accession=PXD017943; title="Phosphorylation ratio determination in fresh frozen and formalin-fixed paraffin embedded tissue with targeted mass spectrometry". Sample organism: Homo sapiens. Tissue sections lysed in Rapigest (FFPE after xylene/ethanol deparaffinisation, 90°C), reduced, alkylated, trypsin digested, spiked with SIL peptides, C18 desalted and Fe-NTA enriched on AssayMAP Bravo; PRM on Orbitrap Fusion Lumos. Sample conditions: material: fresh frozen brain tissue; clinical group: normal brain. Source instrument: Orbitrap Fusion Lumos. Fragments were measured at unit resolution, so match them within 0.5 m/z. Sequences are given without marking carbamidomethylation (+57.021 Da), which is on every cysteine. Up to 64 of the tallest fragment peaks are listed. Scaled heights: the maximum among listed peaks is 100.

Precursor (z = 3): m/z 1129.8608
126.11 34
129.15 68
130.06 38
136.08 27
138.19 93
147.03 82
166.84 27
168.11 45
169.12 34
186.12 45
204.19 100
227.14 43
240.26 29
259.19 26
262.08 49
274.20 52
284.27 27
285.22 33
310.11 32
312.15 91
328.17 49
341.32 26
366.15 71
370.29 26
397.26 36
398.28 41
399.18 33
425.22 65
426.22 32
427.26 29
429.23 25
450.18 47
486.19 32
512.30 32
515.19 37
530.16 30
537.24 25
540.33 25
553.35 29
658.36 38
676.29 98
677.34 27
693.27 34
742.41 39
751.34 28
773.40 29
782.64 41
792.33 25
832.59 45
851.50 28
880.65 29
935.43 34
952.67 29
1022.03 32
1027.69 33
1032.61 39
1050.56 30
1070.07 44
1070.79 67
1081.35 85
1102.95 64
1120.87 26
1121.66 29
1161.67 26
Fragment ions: no ion series assigned
Plausible peptides: not identified
Observed mass: 3386.561 Da